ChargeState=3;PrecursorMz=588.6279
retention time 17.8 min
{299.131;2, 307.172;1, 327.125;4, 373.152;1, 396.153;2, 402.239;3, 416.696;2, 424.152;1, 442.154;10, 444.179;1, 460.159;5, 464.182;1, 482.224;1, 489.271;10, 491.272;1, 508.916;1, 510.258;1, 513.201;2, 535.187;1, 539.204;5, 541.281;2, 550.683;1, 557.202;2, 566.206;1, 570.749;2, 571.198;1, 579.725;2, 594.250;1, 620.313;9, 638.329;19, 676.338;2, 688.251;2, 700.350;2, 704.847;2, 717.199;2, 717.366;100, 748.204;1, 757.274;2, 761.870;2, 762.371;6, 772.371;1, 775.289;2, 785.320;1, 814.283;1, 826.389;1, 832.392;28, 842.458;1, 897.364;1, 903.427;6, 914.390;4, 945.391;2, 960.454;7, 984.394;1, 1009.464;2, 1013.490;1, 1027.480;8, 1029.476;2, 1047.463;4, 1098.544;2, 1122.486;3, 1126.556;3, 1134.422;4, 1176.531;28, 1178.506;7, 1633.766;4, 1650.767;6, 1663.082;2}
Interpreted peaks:
  541.281 y4
  638.329 y5 +P
  761.870 y13++
  1650.767 y14 +Q
  1027.480 b9
  1126.556 b10 +V
  676.338 b12++ +PQ
  1633.766 y14-NH3
  1009.464 b9-H2O
Candidates:
#1 IQDLHSGFEVPQTHR (confidence 0.90)
Formula: C77H118N24O24
Bonds covered: 6 of 14
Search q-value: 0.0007
Neutral mass: 1762.862 Da
Another precursor seems to contribute: ESGADPMSGIGR (2+, m/z 588.76): y6 620.313, y7 717.366, b8 775.289, y8 832.392, y9 903.427, b10 945.391, y10 960.454

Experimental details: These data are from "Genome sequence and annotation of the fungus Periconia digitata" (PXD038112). The sample was obtained from Periconia digitata. The sample: strain: Y3 (CNCM I-4278); material: mycelium. Proteolysis: trypsin. Data were collected on timsTOF Pro.